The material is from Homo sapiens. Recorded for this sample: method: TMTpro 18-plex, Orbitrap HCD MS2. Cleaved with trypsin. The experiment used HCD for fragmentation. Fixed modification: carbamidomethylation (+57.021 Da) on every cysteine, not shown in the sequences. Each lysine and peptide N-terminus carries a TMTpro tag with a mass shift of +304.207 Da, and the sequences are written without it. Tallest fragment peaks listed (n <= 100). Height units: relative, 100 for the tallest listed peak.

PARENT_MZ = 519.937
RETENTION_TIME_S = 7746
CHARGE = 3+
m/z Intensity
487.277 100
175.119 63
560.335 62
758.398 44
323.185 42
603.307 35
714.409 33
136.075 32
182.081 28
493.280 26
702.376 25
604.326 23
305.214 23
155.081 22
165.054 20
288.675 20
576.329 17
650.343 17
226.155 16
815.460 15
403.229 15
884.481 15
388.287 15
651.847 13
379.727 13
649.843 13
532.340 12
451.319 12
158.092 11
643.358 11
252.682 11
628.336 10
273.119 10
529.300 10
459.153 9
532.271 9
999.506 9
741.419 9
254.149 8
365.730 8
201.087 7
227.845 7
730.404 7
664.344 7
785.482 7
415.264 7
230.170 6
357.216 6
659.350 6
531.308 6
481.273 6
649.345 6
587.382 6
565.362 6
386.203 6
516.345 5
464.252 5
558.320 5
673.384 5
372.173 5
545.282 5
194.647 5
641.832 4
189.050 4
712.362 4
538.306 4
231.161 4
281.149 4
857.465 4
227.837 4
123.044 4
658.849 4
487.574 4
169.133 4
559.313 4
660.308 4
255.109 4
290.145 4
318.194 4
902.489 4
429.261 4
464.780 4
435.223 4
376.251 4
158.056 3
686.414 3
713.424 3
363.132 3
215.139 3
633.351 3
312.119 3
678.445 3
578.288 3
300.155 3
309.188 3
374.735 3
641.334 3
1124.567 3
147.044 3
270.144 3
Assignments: y1 = 175.119, y2 = 290.145, y3 = 403.229, y4 = 532.271, y5 = 603.307, y6 = 702.376, y7 = 815.460, b1 2+ = 231.161, b2 2+ = 288.675, b3 2+ = 372.173, b7 2+ = 578.288, y1-NH3 = 158.092, y2-NH3 = 273.119, y3-NH3 = 386.203, y8-H3PO4 = 884.481, y9-H3PO4 = 999.506, b2-NH3 = 559.313, b3-H3PO4 2+ = 323.185, b4-H3PO4 2+ = 379.727, b5-H3PO4 2+ = 429.261, b6-H3PO4 2+ = 464.780, b7-H3PO4 2+ = 529.300, b9-H3PO4 2+ = 643.358, precursor-H3PO4 3+ = 487.277, int(VAE) = 300.155, cleaved tag = 305.214
Likeliest peptide: RDS(ph)IVAELDR
Posterior probability: 99%
Mods: phosphorylation on S3
Formula: C56[13C]7H110N17[15N]2O24P
Intensity explained: 40%
Bonds covered: 9 of 9
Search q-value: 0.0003
Protein: Coatomer subunit epsilon (COPE, O14579)
Protein positions: 97-106
Organism: Homo sapiens
Neutral mass: 1556.789 Da